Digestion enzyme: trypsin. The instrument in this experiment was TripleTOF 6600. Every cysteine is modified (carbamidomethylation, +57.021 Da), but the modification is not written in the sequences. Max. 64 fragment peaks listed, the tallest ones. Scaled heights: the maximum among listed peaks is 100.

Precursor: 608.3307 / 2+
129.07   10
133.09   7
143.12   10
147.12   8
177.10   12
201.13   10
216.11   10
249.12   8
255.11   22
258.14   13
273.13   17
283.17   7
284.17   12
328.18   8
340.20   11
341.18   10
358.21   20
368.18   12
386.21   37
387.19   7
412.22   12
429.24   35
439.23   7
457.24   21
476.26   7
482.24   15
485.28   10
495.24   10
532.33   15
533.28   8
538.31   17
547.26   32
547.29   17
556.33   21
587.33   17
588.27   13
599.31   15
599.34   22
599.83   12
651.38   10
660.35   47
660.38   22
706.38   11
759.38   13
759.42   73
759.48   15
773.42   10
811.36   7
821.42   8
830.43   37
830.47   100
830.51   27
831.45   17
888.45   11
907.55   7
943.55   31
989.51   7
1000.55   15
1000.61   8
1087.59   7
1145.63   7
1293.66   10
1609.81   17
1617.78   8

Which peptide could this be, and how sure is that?
AGSGLAVIAEAEK
Probability: 0.99

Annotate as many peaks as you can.
660.35 y6, 759.42 y7, 830.47 y8, 943.55 y9, 1000.55 y10, 1087.59 y11, 129.07 b2, 386.21 b5, 457.24 b6, 255.11 b4-H2O, 439.23 b6-H2O, 538.31 b7-H2O, 651.38 b8-H2O, 358.21 a5, 429.24 a6, 599.83 precursor-NH3^2+

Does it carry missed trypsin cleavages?
None present.